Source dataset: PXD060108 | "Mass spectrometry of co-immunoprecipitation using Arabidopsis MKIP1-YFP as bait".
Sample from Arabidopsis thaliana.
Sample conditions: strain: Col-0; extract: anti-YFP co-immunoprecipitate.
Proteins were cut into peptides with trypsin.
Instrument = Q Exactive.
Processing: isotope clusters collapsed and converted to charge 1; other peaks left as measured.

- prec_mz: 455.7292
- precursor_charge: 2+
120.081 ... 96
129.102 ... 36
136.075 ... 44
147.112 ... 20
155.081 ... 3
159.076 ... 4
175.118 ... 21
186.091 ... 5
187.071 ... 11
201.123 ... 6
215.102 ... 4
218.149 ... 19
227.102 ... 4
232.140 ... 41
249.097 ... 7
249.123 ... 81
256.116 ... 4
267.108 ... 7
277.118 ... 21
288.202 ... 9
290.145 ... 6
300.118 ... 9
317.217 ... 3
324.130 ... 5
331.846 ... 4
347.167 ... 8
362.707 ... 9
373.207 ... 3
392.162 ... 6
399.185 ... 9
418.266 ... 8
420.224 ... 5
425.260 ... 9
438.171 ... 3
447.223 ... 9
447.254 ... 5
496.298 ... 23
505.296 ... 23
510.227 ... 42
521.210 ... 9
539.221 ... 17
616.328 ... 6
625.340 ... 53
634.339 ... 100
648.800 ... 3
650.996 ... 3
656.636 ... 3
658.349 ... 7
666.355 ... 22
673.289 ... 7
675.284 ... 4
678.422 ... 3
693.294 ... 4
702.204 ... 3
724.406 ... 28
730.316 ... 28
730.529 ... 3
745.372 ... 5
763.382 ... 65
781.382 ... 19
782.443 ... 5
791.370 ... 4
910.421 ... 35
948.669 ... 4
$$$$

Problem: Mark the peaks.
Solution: y1 +K = 147.112 | y2 +A = 218.149 | y3 +V = 317.217 | y4 +T = 418.266 | y5 +S = 505.296 | y6 +E = 634.339 | y7 +E = 763.382 | b2 +FE = 277.118 | y1-H2O = 129.102 | y2-NH3 = 201.123 | y6-H2O = 616.328 | y7-H2O = 745.372 | a2 = 249.123 | imm. F = 120.081

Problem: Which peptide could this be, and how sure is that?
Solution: FEESTVAK, 0.99

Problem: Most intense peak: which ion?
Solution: The peak at m/z 634.339 is assigned to y6, which represents the last 6 residues (ESTVAK), charge 1+.

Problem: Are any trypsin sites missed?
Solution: None.